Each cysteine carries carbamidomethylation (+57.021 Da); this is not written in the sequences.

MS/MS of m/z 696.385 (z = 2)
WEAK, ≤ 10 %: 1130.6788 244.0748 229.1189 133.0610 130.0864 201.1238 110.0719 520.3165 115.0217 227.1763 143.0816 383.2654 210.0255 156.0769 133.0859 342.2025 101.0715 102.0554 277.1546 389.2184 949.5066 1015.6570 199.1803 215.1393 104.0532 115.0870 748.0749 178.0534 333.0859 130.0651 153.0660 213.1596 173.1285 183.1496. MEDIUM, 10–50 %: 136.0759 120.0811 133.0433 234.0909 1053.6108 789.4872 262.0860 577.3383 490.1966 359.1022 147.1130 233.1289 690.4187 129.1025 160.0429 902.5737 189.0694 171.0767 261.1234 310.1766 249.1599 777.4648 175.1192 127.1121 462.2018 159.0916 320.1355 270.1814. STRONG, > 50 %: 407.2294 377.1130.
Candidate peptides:
1) CTDLIVLGLPYK, 99%
Elemental formula: C64H106N14O18S | Theoretical neutral mass: 1390.7530 Da | Bonds covered: 10 of 11 | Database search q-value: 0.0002
Explained peaks: y1-H2O 129.1025, y1-NH3 130.0864, a1 133.0433, immonium Y 136.0759, y1 147.1130, internal LI-CO 199.1803, internal DL-CO 201.1238, internal IV 213.1596, internal LI 227.1763, internal DL 229.1189, internal PY-CO 233.1289, a2 234.0909, b2-H2O 244.0748, internal PY 261.1234, b2 262.0860, internal VLG 270.1814, y2 310.1766, internal DLI 342.2025, b3-H2O 359.1022, b3 377.1130, internal IVLG 383.2654, y3-H2O 389.2184, y3 407.2294, a4 462.2018, b4 490.1966, y4 520.3165, y5 577.3383, y6 690.4187, y7 789.4872, y8 902.5737, y9 1015.6570, y10 1130.6788

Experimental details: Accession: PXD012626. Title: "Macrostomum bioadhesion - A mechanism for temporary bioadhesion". Sample origin: Macrostomum lignano. The proteins were cleaved with trypsin. The instrument was Q Exactive, and the fragmentation method was HCD.